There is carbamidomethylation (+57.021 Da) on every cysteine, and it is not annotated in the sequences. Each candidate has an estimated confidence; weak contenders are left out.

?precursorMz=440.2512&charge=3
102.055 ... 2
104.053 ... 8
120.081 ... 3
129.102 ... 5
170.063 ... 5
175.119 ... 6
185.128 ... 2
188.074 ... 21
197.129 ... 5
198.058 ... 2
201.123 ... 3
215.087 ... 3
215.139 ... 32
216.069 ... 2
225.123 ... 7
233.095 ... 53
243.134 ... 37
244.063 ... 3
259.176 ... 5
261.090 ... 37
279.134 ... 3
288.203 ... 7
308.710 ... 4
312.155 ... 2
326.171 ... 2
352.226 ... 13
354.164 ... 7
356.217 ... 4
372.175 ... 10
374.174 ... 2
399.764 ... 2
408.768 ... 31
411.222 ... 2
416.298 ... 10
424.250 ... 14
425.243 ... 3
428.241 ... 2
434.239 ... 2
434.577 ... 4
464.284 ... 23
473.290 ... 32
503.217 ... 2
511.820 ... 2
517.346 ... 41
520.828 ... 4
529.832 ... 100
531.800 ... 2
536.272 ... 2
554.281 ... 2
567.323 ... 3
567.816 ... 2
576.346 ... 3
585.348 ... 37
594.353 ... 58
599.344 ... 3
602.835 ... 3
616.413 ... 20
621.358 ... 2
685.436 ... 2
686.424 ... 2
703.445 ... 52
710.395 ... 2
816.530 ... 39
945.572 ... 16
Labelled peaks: y(9) 2+ = 529.83, y(10) 2+ = 594.35, a(2) = 233.10, y(6) = 703.45, y(4) = 517.35, y(7) = 816.53, y(10)-H2O 2+ = 585.35, internal EL = 243.13, b(2) = 261.09, y(8) 2+ = 473.29, internal EL-CO = 215.14, y(7) 2+ = 408.77, y(8)-H2O 2+ = 464.28, y(5) = 616.41, y(8) = 945.57, y(6) 2+ = 352.23, y(3) = 416.30, internal ELE = 372.18, immonium M = 104.05, y(2) = 288.20, internal ELE-H2O = 354.16, internal EL-H2O = 225.12, y(1) = 175.12, y(4) 2+ = 259.18, internal LEL = 356.22, precursor-NH3 3+ = 434.58, y(5) 2+ = 308.71, y(9)-H2O 2+ = 520.83, internal LS = 201.12, y(7)-H2O 2+ = 399.76, b(3) = 374.17, b(4) = 503.22, immonium E = 102.06, y(6)-H2O = 685.44, y(6)-NH3 = 686.42
Ranking:
* MELELSVTKLR, near certain, 99%
PTMs: none | Formula: C57H103N15O18S | Precursor mass error: -0.6 ppm | Backbone bonds with an ion: 10 of 10 | Measured neutral mass: 1317.732 Da

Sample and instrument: Recorded for this sample: run type: standard. Fragmentation = HCD. The peptides are synthetic standards.